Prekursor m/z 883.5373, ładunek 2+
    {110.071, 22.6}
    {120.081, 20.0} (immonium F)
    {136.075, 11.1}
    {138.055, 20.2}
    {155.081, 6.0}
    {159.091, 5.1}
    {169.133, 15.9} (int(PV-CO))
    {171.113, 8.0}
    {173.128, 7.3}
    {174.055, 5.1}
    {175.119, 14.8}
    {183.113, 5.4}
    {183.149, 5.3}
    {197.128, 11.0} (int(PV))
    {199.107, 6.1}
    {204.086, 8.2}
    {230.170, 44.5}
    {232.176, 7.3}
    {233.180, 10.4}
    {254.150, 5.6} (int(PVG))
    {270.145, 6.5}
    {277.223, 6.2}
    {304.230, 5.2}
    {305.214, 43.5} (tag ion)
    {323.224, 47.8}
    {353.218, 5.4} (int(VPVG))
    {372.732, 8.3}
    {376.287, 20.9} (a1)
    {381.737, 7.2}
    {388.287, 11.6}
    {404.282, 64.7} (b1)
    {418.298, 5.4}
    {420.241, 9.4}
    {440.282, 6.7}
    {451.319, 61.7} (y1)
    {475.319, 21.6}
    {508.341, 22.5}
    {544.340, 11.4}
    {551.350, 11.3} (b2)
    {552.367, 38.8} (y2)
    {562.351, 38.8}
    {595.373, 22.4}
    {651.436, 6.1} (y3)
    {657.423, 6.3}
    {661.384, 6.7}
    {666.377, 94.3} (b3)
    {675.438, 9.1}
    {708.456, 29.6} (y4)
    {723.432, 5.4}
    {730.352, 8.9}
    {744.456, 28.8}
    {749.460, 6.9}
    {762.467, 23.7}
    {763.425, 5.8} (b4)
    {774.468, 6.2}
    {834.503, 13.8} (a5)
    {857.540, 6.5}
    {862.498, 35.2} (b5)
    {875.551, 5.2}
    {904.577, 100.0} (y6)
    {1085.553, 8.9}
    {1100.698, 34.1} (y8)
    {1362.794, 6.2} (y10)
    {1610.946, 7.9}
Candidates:
1. (+304.21)-VFDPVPVGVTK(+304.21) - firm
Modified residues: a TMTpro tag on the N-terminus and a TMTpro tag on K11
Molecular formula: C71[13C]14H138N14[15N]4O21
Theoretical neutral mass: 1765.0635 Da
Matched intensity: 53%
Bonds covered: 9 of 10
Protein: ATP-dependent RNA helicase A (DHX9, Q08211)
Location: 698-708
Neutral mass: 1765.060 Da

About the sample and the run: The sample was sourced from Homo sapiens. Proteolysis: trypsin. Precursors were fragmented using HCD; instrument: Orbitrap Exploris 480.